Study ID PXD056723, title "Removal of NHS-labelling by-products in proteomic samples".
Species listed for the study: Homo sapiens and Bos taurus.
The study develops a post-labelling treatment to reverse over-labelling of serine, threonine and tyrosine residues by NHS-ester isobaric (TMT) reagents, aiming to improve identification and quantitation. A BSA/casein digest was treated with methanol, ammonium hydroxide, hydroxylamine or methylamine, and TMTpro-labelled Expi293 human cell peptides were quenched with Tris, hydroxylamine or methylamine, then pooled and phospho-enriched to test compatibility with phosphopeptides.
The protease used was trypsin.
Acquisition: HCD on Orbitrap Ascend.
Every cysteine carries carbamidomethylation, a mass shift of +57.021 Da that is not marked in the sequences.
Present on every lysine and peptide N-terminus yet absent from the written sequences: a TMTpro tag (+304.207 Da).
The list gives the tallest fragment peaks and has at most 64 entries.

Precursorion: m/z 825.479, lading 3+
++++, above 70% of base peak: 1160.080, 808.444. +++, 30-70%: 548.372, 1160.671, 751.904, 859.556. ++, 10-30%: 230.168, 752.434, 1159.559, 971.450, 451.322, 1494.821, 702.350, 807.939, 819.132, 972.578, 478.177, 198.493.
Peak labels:
451.322,y1 +K
548.372,y2 +P
859.556,y5 +PTI
971.450,b6
751.904,b8(2+) +KV
808.444,b9(2+) +L
Interpretation: DFSMADKVLPTIPK (strong)
Theoretical neutral mass: 2473.4436 Da
Share of listed intensity explained: 44%
Cleavages seen: 5 of 13
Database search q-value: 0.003
Neutral mass: 2473.415 Da